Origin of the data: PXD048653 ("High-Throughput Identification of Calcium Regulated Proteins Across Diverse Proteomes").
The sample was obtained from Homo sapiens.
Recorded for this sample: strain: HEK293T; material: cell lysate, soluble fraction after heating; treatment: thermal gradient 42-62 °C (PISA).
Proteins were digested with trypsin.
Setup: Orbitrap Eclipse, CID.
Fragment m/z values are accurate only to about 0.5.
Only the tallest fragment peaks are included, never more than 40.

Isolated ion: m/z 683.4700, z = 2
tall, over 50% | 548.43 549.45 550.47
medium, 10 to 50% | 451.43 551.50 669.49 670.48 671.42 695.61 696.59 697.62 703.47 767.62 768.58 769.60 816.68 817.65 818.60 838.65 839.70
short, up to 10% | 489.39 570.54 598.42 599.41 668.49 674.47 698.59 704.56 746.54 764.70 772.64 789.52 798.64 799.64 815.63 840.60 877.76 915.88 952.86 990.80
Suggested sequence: [TMTpro]-AILTLVK[TMTpro]
P(correct): 99%
Chemical formula: C52[13C]14H118N10[15N]4O15; Error: +0.2 ppm; Explained intensity: 14%; Cleavages seen: 6 of 6; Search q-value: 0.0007; Protein's organism: Homo sapiens; Stretches of unproven order: none
Peak labels: 451.43 -> y1; 489.39 -> b2; 674.47 -> parent-H2O++; 703.47 -> b4; 746.54 -> y4-H2O; 764.70 -> y4; 798.64 -> b5-H2O; 816.68 -> b5; 877.76 -> y5; 990.80 -> y6